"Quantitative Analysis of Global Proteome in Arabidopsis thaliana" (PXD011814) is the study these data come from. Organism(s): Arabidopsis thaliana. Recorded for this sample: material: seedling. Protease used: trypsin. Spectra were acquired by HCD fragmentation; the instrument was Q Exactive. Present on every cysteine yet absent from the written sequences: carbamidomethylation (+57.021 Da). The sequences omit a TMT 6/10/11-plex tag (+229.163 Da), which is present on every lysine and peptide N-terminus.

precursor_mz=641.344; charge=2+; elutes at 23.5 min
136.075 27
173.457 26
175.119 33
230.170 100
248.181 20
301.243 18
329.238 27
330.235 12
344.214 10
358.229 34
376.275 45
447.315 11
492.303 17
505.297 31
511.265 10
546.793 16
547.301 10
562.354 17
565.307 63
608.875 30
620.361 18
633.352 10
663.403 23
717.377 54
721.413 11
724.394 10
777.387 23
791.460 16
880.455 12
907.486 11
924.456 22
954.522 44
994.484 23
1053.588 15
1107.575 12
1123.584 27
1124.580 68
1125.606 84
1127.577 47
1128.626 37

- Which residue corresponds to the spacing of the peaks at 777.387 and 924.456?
  The residue matching the gap of 147.069 is phenylalanine (F), residue mass 147.068.

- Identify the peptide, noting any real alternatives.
  QFPDYNIR, 0.99

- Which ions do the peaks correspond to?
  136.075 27 imm(Y)
173.457 26 unassigned
175.119 33 y1
230.170 100 whole tag
248.181 20 unassigned
301.243 18 unassigned
329.238 27 unassigned
330.235 12 a1
344.214 10 unassigned
358.229 34 b1
376.275 45 unassigned
447.315 11 unassigned
492.303 17 unassigned
505.297 31 b2
511.265 10 unassigned
546.793 16 unassigned
547.301 10 y4-18
562.354 17 unassigned
565.307 63 y4
608.875 30 unassigned
620.361 18 unassigned
633.352 10 unassigned
663.403 23 unassigned
717.377 54 b4
721.413 11 unassigned
724.394 10 unassigned
777.387 23 y6
791.460 16 unassigned
880.455 12 unassigned
907.486 11 unassigned
924.456 22 y7
954.522 44 unassigned
994.484 23 b6
1053.588 15 unassigned
1107.575 12 b7
1123.584 27 unassigned
1124.580 68 unassigned
1125.606 84 unassigned
1127.577 47 unassigned
1128.626 37 unassigned

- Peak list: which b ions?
  b1, b2, b4, b6 and b7.

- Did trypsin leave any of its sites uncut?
  Zero missed sites.

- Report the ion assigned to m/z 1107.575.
  m/z 1107.575 is b7: the first 7 residues (QFPDYNI), charge 1+.

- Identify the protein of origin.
  (thale cress) hypothetical protein (At5g61220, A0A384KR66), residues 20 to 27.